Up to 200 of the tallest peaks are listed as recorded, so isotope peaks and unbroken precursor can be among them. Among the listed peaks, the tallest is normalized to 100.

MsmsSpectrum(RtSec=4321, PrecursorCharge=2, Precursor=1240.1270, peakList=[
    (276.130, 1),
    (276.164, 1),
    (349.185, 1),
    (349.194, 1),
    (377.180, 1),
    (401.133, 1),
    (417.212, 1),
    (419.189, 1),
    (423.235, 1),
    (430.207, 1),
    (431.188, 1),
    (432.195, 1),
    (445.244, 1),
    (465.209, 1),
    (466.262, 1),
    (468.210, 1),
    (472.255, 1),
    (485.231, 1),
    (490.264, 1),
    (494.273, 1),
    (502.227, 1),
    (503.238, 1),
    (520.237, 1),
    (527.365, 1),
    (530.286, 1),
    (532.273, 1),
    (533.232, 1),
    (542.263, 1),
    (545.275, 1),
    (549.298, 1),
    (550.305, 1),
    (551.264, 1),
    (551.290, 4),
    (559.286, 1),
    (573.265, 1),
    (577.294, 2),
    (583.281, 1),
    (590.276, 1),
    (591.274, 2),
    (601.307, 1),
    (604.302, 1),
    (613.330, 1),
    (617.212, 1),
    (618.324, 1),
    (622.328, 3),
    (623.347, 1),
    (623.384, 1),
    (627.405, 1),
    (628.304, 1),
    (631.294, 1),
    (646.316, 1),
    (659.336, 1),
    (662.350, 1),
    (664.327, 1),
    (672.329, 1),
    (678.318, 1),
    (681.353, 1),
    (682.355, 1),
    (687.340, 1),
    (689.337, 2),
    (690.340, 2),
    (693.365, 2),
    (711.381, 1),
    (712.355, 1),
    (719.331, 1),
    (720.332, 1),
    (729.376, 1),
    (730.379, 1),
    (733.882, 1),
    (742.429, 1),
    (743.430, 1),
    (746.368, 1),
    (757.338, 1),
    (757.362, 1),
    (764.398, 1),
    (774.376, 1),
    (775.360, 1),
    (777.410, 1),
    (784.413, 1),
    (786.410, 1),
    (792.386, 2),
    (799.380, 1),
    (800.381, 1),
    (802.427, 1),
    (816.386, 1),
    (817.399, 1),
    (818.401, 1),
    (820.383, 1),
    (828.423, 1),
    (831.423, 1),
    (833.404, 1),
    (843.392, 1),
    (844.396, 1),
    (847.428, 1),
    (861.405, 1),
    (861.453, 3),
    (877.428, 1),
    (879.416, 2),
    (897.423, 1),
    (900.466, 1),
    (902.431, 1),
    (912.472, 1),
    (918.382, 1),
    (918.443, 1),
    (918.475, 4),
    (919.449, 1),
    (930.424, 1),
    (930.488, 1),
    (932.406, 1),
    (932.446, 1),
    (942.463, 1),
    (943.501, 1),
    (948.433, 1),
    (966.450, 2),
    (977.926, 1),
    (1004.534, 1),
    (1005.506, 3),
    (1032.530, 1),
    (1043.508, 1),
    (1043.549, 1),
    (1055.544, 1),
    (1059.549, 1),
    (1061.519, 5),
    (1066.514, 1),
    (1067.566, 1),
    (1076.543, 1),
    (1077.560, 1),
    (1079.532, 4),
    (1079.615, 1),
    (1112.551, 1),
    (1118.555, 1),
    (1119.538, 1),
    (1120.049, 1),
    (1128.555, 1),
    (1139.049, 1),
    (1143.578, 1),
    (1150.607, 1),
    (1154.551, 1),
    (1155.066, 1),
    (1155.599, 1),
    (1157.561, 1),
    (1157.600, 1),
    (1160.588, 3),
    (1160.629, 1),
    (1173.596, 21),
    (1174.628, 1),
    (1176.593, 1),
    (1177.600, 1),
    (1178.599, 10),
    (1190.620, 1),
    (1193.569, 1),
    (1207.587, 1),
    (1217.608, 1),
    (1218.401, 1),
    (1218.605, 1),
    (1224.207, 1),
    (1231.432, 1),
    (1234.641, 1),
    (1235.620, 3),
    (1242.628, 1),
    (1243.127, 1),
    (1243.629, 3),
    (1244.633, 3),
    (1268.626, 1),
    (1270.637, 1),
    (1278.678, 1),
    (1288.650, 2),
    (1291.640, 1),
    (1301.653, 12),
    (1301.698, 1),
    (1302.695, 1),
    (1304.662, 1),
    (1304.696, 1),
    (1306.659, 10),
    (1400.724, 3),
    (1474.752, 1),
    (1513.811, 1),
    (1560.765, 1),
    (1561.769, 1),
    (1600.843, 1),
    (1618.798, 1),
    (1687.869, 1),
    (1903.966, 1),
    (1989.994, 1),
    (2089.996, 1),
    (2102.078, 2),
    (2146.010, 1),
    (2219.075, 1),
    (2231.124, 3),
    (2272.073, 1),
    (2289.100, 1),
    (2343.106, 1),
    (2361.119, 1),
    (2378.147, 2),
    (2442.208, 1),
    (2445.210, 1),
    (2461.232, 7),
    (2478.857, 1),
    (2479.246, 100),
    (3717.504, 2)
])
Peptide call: TFQLSSQSSLVGAPASGPAAAGAFTR
Assignment confidence: secure, 99%
Lower-ranked matches: nothing close
Modifications: none; Molecular formula: C108H171N31O36; Monoisotopic mass: 2478.2503 Da; Matched intensity: 78%; Bond coverage: 23 of 25; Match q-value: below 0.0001; Residues whose order the peaks leave open: T1-F2, T25-R26
Marked peaks: 276.130 is FQ internal; 276.164 is y2; 349.185 is a3; 377.180 is b3; 423.235 is y3; 472.255 is b4-H2O; 490.264 is b4; 494.273 is y4; 549.298 is a5; 551.290 is y5; 559.286 is b5-H2O; 577.294 is b5; 622.328 is y6; 646.316 is b6-H2O; 664.327 is b6; 693.365 is y7; 764.398 is y8; 774.376 is b7-H2O; 775.360 is b7-NH3; 792.386 is b7; 861.405 is b8-H2O; 861.453 is y9; 879.416 is b8; 900.466 is y10-H2O; 918.475 is y10; 948.433 is b9-H2O; 966.450 is b9; 1005.506 is y11; 1061.519 is b10-H2O; 1076.543 is y12; 1079.532 is b10; 1150.607 is a11; 1160.588 is b11-H2O; 1173.596 is y13; 1178.599 is b11; 1217.608 is b12-H2O; 1218.605 is b12-H2O isotope; 1235.620 is b12; 1288.650 is b13-H2O; 1301.653 is y15; 1306.659 is b13; 1400.724 is y16; 1474.752 is b15; 1513.811 is y17; 1600.843 is y18; 1618.798 is b17; 1687.869 is y19; 1989.994 is y22; 2231.124 is y24; 2479.246 is parent

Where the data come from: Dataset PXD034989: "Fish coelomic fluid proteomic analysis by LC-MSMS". Digestion protease: trypsin. Instrument of acquisition: timsTOF Pro.